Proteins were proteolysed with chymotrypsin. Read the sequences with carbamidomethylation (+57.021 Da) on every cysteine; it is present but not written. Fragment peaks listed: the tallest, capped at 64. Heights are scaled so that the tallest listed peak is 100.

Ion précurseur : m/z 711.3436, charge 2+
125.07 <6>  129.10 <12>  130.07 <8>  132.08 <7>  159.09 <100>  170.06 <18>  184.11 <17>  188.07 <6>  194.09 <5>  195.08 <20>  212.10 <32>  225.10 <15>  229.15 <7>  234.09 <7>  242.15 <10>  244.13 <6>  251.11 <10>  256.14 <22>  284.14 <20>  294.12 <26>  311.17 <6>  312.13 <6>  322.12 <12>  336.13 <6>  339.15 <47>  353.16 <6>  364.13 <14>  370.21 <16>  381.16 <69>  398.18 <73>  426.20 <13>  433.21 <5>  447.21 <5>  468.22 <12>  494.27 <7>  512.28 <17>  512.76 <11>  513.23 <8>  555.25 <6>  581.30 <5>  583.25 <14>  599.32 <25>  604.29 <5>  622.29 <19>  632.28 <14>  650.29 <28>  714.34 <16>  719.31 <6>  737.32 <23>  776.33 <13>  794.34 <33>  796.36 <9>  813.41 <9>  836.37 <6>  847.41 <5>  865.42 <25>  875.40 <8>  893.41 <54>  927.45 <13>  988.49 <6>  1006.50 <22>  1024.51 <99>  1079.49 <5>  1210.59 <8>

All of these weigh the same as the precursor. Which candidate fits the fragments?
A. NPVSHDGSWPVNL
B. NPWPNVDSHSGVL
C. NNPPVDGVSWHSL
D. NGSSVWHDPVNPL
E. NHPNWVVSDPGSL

NPWPNVDSHSGVL, option B.

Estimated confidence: firm
Ion assignments: 159.09 (immonium W) | 184.11 (a2) | 194.09 (b2-18) | 195.08 (b2-17) | 212.10 (b2) | 225.10 (SH internal) | 244.13 (SGV internal) | 256.14 (PW-28 internal) | 284.14 (PW internal) | 311.17 (PNV internal) | 312.13 (SHS internal) | 381.16 (b3-17) | 398.18 (b3) | 426.20 (PNVD internal) | 494.27 (y5-18) | 512.28 (y5) | 512.76 (y10^2+) | 513.23 (PNVDS internal) | 581.30 (y6-18) | 599.32 (y6) | 650.29 (PNVDSH internal) | 714.34 (y7) | 813.41 (y8) | 927.45 (y9) | 1006.50 (y10-18) | 1024.51 (y10) | 1210.59 (y11)